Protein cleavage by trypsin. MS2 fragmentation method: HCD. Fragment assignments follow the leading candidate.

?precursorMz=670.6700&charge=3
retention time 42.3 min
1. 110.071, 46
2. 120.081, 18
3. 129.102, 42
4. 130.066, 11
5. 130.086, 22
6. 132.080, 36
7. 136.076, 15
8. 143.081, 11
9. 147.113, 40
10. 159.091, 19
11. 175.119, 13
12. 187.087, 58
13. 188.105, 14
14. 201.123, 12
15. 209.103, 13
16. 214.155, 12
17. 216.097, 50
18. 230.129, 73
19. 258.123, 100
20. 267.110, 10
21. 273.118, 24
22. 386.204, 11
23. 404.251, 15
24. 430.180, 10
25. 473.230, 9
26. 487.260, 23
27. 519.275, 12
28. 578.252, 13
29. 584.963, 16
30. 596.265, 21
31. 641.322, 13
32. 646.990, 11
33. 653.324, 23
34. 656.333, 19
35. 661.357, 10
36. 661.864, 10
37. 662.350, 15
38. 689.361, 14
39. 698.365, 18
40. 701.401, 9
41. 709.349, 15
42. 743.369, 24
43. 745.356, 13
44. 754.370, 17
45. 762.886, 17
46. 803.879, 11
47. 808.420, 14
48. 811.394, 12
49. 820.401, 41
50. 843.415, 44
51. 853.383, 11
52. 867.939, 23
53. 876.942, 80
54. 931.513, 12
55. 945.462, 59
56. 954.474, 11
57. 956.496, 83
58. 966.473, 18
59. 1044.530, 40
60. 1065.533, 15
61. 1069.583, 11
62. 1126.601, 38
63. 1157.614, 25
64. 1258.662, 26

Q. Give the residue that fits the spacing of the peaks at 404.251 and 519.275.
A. A residue mass of 115.027, that of aspartate (D), matches the observed gap of 115.024.

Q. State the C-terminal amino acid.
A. Lysine (K).

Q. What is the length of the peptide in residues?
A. Residues: 18.

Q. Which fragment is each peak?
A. H immonium = 110.071; y1-H2O = 129.102; y1-NH3 = 130.086; y1 = 147.113; W immonium = 159.091; int(VT) = 201.123; a2 = 230.129; b2 = 258.123; int(EH) = 267.110; y4 = 404.251; y9²⁺ = 473.230; y5 = 519.275; y16³⁺ = 584.963; y17³⁺ = 646.990; y6 = 656.333; y13-H2O²⁺ = 689.361; y13²⁺ = 698.365; y7 = 743.369; y14-NH3²⁺ = 754.370; y14²⁺ = 762.886; b14²⁺ = 803.879; y15-H2O²⁺ = 811.394; y15²⁺ = 820.401; b7 = 853.383; y16-H2O²⁺ = 867.939; y16²⁺ = 876.942; y9 = 945.462; b8 = 966.473; y10 = 1044.530; b9 = 1065.533; y11 = 1157.614; y12 = 1258.662

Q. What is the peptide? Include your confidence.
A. AWLDEHTLVTTSHDASVK (prob. 0.99)